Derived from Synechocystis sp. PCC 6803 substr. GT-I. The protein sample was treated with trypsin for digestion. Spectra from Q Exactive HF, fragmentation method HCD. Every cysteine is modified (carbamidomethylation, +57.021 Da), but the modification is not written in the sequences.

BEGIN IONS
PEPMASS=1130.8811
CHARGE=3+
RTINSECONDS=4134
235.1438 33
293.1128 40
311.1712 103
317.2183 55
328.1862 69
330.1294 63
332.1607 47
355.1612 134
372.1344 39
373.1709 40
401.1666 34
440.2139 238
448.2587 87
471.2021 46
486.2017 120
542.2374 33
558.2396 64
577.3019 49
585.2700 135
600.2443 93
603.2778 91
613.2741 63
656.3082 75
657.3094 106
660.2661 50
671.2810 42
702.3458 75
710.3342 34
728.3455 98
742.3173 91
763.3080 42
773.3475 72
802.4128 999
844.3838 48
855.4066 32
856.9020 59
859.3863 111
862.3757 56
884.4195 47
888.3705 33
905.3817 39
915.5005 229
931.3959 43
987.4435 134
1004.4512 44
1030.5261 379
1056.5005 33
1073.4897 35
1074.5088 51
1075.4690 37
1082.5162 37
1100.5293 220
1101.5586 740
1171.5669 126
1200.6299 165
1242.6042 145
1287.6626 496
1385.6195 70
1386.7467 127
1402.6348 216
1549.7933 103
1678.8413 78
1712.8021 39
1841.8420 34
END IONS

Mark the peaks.
y3 +VAK 317.2183, y4 +M 448.2587, y5 +E 577.3019, y7 +PQ 802.4128, y8 +I 915.5005, y9 +D 1030.5261, y10 +A 1101.5586, y11 +V 1200.6299, y12 +S 1287.6626, y14 +YV 1549.7933, y15 +E 1678.8413, b3 +DLV 328.1862, b5 +N(+0.98)D 558.2396, b6 +V 657.3094, b7 +A 728.3455, b8 +M 859.3863, b9 +Q 987.4435, b10 +I 1100.5293, b11 +A 1171.5669, b12 +A 1242.6042, b13 +C 1402.6348, b16 +PNV 1712.8021, b17 +E 1841.8420, b7-H2O 710.3342, b10-H2O 1082.5162, b13-NH3 1385.6195, internal-EY 293.1128, internal-PNV 311.1712, internal-VN(+0.98)D 330.1294, internal-PQE 355.1612, internal-CPN 372.1344, internal-SVAD 373.1709, internal-N(+0.98)DVA 401.1666, internal-PNVE 440.2139, internal-CPNV 471.2021, internal-PQEM 486.2017, internal-PQEMV 585.2700, internal-PNVEY 603.2778, internal-PQEMVA 656.3082, internal-PNVEYV 702.3458

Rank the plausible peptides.
1. DLVN(+0.98)DVAMQIAACPNVEYVSVADIPQEMVAK 95%

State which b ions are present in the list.
b3, b5, b6, b7, b8, b9, b10, b11, b12, b13, b16 and b17.

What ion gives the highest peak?
The peak at m/z 802.4128 is assigned to y7, which represents the last 7 residues (PQEMVAK), charge 1+.

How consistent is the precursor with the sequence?
The theoretical value, m/z 1130.8804, yields a relative error of +0.6 ppm.

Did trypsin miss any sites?
Zero.